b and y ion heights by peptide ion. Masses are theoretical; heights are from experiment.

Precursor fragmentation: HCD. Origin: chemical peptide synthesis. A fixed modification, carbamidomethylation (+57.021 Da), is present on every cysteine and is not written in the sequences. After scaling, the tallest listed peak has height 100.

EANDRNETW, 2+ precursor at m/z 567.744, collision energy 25
> 201.087(11) b(2)
> 205.097(100) y(1)
> 306.145(47) y(2)
> 315.130(2) b(3)
> 415.175(5) b(7)++
> 435.187(1) y(3)
> 465.699(10) b(8)++
> 467.704(3) y(7)++
> 503.223(3) y(8)++
> 586.258(3) b(5)
> 700.301(5) b(6)
> 705.331(5) y(5)
> 820.358(9) y(6)
> 829.344(39) b(7)
> 930.391(86) b(8)
> 934.401(32) y(7)
> 1005.438(4) y(8)

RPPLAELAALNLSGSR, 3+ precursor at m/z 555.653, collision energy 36
> 175.119(11) y(1)
> 254.161(3) b(2)
> 262.151(3) y(2)
> 268.171(2) b(5)++
> 319.172(20) y(3)
> 332.692(10) b(6)++
> 389.235(21) b(7)++
> 406.204(70) y(4)
> 424.753(36) b(8)++
> 460.272(18) b(9)++
> 464.298(9) b(4)
> 516.814(2) b(10)++
> 519.289(41) y(5)
> 535.335(15) b(5)
> 630.377(3) b(12)++
> 633.331(100) y(6)
> 664.378(97) b(6)
> 746.416(40) y(7)
> 777.462(44) b(7)
> 817.453(35) y(8)
> 848.499(43) b(8)
> 888.490(18) y(9)
> 919.536(68) b(9)
> 1001.574(2) y(10)
> 1032.620(8) b(10)
> 1146.663(8) b(11)

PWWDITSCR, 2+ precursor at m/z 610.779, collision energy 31
> 175.119(3) y(1)
> 284.139(51) b(2)
> 335.150(1) y(2)
> 422.182(6) y(3)
> 470.219(4) b(3)
> 523.229(17) y(4)
> 562.253(1) y(8)++
> 585.246(8) b(4)
> 636.313(28) y(5)
> 751.340(41) y(6)
> 937.420(100) y(7)
> 1123.499(24) y(8)

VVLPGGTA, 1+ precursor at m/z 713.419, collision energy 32
> 199.144(14) b(2)
> 248.124(2) y(3)
> 305.146(1) y(4)
> 312.228(2) b(3)
> 402.198(100) y(5)
> 515.282(16) y(6)

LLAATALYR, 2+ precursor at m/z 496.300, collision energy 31
> 175.119(4) y(1)
> 227.175(35) b(2)
> 298.213(11) b(3)
> 338.182(3) y(2)
> 369.250(1) b(4)
> 451.266(4) y(3)
> 522.303(10) y(4)
> 623.351(20) y(5)
> 694.388(26) y(6)
> 765.425(100) y(7)
> 878.509(9) y(8)

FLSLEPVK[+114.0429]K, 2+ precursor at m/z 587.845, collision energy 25
> 147.113(13) y(1)
> 261.160(38) b(2)
> 348.192(19) b(3)
> 389.251(6) y(2)
> 457.769(10) y(7)++
> 461.276(4) b(4)
> 514.311(6) y(8)++
> 585.372(86) y(4)
> 590.318(13) b(5)
> 714.414(32) y(5)
> 827.499(18) y(6)
> 914.531(100) y(7)
> 1027.615(2) y(8)
> 1028.578(4) b(8)

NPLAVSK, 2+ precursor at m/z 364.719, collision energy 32
> 147.113(29) y(1)
> 212.103(5) b(2)
> 234.145(88) y(2)
> 307.697(28) y(6)++
> 325.187(5) b(3)
> 333.213(37) y(3)
> 396.224(2) b(4)
> 404.250(100) y(4)
> 517.334(29) y(5)
> 614.387(7) y(6)

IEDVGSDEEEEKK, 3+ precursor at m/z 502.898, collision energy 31
> 147.113(42) y(1)
> 243.134(60) b(2)
> 275.208(36) y(2)
> 358.161(26) b(3)
> 396.193(5) y(6)++
> 404.250(14) y(3)
> 453.706(11) y(7)++
> 457.229(3) b(4)
> 497.222(18) y(8)++
> 525.733(100) y(9)++
> 533.293(16) y(4)
> 575.267(63) y(10)++
> 632.781(92) y(11)++
> 662.336(22) y(5)
> 697.302(60) y(12)++
> 791.378(21) y(6)
> 906.405(23) y(7)
> 993.437(22) y(8)
> 1050.459(87) y(9)
> 1149.527(8) y(10)

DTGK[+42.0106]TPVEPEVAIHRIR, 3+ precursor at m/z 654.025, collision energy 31
> 175.119(3) y(1)
> 217.082(3) b(2)
> 432.780(2) y(7)++
> 444.209(4) b(4)
> 545.257(3) b(5)
> 545.828(18) y(9)++
> 610.349(6) y(10)++
> 659.883(5) y(11)++
> 708.410(100) y(12)++
> 758.933(54) y(13)++
> 843.986(5) y(14)++
> 872.497(11) y(15)++
> 1090.648(3) y(9)

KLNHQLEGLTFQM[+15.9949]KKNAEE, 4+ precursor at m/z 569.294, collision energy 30
> 148.060(63) y(1)
> 247.148(15) b(4)++
> 277.103(4) y(2)
> 311.177(78) b(5)++
> 367.719(56) b(6)++
> 432.240(52) b(7)++
> 433.208(4) y(7)++
> 460.751(19) b(8)++
> 493.288(70) b(4)
> 517.293(41) b(9)++
> 567.817(56) b(10)++
> 570.771(11) y(9)++
> 590.278(15) y(5)
> 621.295(37) y(10)++
> 640.316(15) y(16)+++
> 641.351(19) b(11)++
> 643.012(4) b(16)+++
> 677.837(11) y(11)++
> 678.330(33) y(17)+++
> 705.380(22) b(12)++
> 706.348(100) y(12)++
> 709.705(4) b(18)+++
> 716.025(44) y(18)+++
> 718.373(30) y(6)
> 734.431(7) b(6)
> 770.869(93) y(13)++
> 827.411(52) y(14)++
> 865.408(11) y(7)
> 920.495(7) b(8)

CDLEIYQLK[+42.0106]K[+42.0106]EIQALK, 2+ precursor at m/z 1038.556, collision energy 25
> 147.113(14) y(1)
> 260.197(7) y(2)
> 276.065(18) b(2)
> 331.234(21) y(3)
> 389.149(33) b(3)
> 459.293(28) y(4)
> 518.192(65) b(4)
> 572.377(20) y(5)
> 631.276(49) b(5)
> 701.419(26) y(6)
> 723.422(5) y(11)++
> 794.339(27) b(6)
> 871.525(47) y(7)
> 908.961(15) b(14)++
> 922.398(18) b(7)
> 1035.482(19) b(8)
> 1041.630(63) y(8)
> 1154.714(40) y(9)
> 1205.587(16) b(9)
> 1282.773(59) y(10)
> 1375.693(16) b(10)
> 1445.836(100) y(11)
> 1504.735(7) b(11)
> 1558.920(32) y(12)
> 1617.819(7) b(12)
> 1687.963(6) y(13)

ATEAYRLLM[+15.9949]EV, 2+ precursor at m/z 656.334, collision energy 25
> 118.086(7) y(1)
> 173.092(55) b(2)
> 247.129(32) y(2)
> 302.135(29) b(3)
> 373.172(27) b(4)
> 394.164(84) y(3)
> 459.756(6) b(8)++
> 507.248(17) y(4)
> 533.273(52) b(9)++
> 536.235(6) b(5)
> 570.292(10) y(9)++
> 597.795(54) b(10)++
> 620.332(13) y(5)
> 620.816(8) y(10)++
> 692.336(32) b(6)
> 776.433(31) y(6)
> 805.420(38) b(7)
> 918.504(100) b(8)
> 939.497(60) y(7)
> 1010.534(59) y(8)
> 1065.540(84) b(9)
> 1139.577(61) y(9)
> 1194.582(19) b(10)